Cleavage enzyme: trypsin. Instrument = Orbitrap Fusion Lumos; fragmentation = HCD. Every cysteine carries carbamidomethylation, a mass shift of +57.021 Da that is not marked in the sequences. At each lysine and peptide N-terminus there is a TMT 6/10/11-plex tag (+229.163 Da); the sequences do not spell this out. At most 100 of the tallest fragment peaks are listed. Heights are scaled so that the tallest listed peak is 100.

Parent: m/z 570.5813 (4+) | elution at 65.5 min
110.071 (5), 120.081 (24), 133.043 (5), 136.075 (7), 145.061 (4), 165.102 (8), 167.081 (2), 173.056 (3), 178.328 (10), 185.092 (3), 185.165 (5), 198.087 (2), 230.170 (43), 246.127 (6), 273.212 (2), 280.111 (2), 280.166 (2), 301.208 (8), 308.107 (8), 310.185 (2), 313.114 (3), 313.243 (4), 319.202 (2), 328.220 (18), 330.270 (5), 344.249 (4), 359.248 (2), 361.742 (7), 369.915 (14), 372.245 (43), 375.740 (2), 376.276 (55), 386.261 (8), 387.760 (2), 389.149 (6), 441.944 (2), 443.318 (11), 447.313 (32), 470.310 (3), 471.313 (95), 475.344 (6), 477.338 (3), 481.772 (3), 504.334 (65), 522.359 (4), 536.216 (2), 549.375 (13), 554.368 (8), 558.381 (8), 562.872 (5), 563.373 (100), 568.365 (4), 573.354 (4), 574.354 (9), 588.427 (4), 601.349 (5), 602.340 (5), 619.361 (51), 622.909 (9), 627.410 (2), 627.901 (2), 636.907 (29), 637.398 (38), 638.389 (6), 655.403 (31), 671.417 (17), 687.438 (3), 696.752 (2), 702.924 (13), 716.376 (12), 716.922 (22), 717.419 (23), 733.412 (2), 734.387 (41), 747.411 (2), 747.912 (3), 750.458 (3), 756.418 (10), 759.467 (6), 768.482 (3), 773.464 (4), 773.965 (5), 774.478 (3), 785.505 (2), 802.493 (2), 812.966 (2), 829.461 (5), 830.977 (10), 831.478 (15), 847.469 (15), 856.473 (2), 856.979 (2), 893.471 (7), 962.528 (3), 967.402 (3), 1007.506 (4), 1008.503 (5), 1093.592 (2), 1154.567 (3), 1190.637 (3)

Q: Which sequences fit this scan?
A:
1. AAVPSIKFCLDN[+0.9840]GAK, 0.99

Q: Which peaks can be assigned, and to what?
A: 376.276 = y1 | 447.313 = y2 | 504.334 = y3 | 619.361 = y4 | 310.185 = y4++ | 734.387 = y5 | 847.469 = y6 | 1007.506 = y7 | 1154.567 = y8 | 756.418 = y9++ | 812.966 = y10++ | 856.473 = y11++ | 301.208 = b1 | 372.245 = b2 | 471.313 = b3 | 568.365 = b4 | 655.403 = b5 | 768.482 = b6 | 563.373 = b7++ | 636.907 = b8++ | 716.922 = b9++ | 773.464 = b10++ | 830.977 = b11++ | 359.248 = y1-NH3 | 601.349 = y4-H2O | 602.340 = y4-NH3 | 716.376 = y5-H2O | 829.461 = y6-H2O | 747.411 = y9-H2O++ | 747.912 = y9-NH3++ | 554.368 = b7-H2O++ | 627.901 = b8-H2O++ | 273.212 = a1 | 344.249 = a2 | 443.318 = a3 | 145.061 = int N[+0.9840]G-CO | 167.081 = int PS-H2O | 173.056 = int N[+0.9840]G | 185.092 = int PS | 280.111 = int FC-CO | 308.107 = int FC | 389.149 = int CLD | 536.216 = int FCLD | 558.381 = int SIK | 962.528 = int PSIKFC | 120.081 = Imm-F | 133.043 = Imm-C(cam) | 230.170 = whole tag | 717.419 = b9++ isotope | 773.965 = b10++ isotope | 831.478 = b11++ isotope | 856.979 = y11++ isotope | 1008.503 = y7 isotope